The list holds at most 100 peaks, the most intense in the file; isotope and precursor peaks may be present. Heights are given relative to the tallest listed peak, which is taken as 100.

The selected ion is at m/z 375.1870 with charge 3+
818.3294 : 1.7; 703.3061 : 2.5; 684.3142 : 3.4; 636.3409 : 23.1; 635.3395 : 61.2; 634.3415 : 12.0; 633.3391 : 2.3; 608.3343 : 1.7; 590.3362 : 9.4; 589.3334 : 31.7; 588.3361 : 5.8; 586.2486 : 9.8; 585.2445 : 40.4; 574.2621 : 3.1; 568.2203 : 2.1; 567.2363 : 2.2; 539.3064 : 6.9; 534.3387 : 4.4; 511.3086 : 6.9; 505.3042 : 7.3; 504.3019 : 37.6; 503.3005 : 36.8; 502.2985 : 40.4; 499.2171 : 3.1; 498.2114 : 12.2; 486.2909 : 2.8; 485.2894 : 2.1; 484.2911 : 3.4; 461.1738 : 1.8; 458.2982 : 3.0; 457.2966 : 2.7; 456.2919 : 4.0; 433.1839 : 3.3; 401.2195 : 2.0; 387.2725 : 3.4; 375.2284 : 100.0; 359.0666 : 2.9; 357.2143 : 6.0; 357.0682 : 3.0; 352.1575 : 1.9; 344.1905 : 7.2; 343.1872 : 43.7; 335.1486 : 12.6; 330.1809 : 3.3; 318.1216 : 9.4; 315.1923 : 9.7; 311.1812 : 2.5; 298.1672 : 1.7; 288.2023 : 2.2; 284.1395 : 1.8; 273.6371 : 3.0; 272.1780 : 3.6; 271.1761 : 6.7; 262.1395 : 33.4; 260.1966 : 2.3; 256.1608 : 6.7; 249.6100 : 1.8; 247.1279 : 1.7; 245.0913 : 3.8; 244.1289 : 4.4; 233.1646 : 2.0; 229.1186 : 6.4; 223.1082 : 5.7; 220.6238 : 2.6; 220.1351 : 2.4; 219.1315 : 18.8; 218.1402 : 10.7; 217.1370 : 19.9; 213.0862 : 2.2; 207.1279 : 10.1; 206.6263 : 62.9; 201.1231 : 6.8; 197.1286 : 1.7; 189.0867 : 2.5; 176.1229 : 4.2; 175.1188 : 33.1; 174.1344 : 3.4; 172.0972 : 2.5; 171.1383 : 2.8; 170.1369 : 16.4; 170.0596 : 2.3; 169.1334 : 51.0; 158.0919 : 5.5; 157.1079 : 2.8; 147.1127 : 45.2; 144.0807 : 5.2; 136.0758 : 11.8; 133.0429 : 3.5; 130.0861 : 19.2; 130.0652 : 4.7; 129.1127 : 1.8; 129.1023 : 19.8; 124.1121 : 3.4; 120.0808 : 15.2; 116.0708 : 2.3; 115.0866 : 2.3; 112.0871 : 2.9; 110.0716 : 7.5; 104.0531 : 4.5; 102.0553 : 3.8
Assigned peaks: y1 +R (175.1188); y2 +C(+57.02) (335.1486); y3 +Y (498.2114); y3^2 (249.6100); y4 +S (585.2445); y5 +V (684.3142); b2 +RW (343.1872); b2^2 (172.0972); b3^2 +P (220.6238); b4 +V (539.3064); y1-H2O (157.1079); y1-NH3 (158.0919); y2-NH3 (318.1216); y4-H2O (567.2363); y4-NH3 (568.2203); b5-H2O (608.3343); a1 (129.1127); a2 (315.1923); imm. R-NH3 (112.0871); imm. C(cam) (133.0429); imm. Y (136.0758); y1 13C (176.1229); b2 13C (344.1905); y3 13C (499.2171); y4 13C (586.2486)
Suggested sequence: RWPVSYC(+57.02)R
Confidence in the match: 99%
PTMs: carbamidomethylation on C7
Molecular formula: C50H74N16O12S
Calculated mass: 1122.5393 Da
Protein match: Saccharopine dehydrogenase-like oxidoreductase (Sccpdh, Q8R127)
Location: 232-239
Measured neutral mass: 1122.539 Da

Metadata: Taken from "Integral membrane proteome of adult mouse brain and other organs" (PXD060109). Organism(s): Mus musculus. The sample: genotype: wild type; material: heart; extract: integral membrane fraction (carbonate-extracted); time: adult. The digestion used trypsin.